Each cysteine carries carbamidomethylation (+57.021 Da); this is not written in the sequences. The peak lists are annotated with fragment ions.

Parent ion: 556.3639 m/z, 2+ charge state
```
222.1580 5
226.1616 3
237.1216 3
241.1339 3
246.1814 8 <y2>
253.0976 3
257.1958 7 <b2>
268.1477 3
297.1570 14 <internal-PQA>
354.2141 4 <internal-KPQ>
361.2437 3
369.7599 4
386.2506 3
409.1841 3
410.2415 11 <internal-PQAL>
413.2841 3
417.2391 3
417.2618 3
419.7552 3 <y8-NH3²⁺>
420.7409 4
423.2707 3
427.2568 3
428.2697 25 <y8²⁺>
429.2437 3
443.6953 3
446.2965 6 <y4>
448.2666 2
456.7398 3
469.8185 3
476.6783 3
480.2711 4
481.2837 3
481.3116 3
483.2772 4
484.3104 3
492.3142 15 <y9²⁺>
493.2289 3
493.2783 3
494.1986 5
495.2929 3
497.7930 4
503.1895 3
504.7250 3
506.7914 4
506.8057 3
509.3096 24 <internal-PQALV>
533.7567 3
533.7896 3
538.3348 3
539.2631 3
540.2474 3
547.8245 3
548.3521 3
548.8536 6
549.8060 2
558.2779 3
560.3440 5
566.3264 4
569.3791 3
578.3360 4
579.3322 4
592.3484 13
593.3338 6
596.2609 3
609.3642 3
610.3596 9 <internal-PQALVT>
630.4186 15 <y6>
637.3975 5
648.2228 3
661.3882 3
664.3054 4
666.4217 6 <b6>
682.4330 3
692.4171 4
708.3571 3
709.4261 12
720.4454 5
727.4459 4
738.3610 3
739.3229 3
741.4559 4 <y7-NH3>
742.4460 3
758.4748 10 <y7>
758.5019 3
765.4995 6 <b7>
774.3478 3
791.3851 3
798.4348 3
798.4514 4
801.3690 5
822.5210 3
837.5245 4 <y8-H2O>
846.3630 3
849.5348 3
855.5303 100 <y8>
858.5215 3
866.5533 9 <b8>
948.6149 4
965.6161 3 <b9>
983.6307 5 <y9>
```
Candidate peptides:
#1 KKPQALVTVK (confidence 99%)
Calculated monoisotopic mass: 1110.7125 Da
Matched intensity: 51%
Cleavages seen: 8 of 9
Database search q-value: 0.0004
Precursor neutral mass: 1110.713 Da

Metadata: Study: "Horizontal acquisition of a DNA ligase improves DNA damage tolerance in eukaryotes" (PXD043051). Sample species: Adineta vaga. The sample: material: whole animal soluble protein extract. The protein sample was treated with trypsin for digestion. Data acquired on timsTOF Pro.